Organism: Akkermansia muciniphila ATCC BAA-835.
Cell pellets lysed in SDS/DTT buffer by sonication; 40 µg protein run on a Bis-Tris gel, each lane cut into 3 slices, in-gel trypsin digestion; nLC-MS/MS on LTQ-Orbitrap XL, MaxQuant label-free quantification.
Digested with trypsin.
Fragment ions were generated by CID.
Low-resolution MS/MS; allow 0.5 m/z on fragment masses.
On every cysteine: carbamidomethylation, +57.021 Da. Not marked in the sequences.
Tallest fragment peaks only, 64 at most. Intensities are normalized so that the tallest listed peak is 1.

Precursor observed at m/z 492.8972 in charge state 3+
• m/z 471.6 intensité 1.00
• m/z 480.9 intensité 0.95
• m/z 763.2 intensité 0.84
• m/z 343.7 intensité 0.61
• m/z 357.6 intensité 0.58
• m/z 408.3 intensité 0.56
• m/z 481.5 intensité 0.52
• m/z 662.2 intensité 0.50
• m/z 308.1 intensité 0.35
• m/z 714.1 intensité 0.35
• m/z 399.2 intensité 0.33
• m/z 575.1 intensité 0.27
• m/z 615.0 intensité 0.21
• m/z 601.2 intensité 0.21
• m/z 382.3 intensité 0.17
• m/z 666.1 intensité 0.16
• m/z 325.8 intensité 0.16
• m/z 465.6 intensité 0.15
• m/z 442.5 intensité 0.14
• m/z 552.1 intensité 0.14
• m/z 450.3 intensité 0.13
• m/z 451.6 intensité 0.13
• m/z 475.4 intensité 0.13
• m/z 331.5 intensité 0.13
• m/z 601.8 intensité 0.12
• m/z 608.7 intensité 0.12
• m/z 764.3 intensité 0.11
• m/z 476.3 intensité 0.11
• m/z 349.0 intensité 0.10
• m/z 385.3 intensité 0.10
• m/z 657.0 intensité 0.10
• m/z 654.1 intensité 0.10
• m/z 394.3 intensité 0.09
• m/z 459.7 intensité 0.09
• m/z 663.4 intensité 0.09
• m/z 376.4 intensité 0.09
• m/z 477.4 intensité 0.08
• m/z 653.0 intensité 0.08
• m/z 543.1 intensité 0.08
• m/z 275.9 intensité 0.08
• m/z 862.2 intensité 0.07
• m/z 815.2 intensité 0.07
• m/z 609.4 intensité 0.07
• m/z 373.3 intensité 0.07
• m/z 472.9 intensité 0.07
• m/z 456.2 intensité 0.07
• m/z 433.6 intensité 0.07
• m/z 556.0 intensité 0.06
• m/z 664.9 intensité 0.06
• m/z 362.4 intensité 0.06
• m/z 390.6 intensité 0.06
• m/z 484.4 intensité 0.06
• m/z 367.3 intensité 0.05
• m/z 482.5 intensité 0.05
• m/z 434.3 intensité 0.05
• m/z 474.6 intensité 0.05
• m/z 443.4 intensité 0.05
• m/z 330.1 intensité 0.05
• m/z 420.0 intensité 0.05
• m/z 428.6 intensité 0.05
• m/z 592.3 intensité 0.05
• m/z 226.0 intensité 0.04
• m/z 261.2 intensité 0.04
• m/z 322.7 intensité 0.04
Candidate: M(+15.99)QSHDVTSSNINK (prob. 0.99)
Error: +1.6 ppm | Explained intensity: 49% | Backbone bonds with an ion: 8 of 12 | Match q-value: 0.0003 | Protein match: site-specific DNA-methyltransferase (adenine-specific) (Amuc_1521, B2ULF5) | Organism: Akkermansia muciniphila | Order taken from the database: M1-Q2, S3-D5, S9-N10
Peaks accounted for: 275.9 (b2) | 308.1 (b5(2+)) | 331.5 (y6(2+)) | 357.6 (b6(2+)) | 382.3 (y7(2+)) | 399.2 (b7-18(2+)) | 408.3 (b7(2+)) | 442.5 (b8-18(2+)) | 451.6 (b8(2+)) | 543.1 (b10-18(2+)) | 552.1 (b10(2+)) | 575.1 (y5) | 601.2 (y11(2+)) | 608.7 (b11(2+)) | 615.0 (b5) | 662.2 (y6) | 663.4 (y6 iso1) | 666.1 (b12(2+)) | 714.1 (b6) | 763.2 (y7) | 764.3 (y7 iso1) | 815.2 (b7) | 862.2 (y8)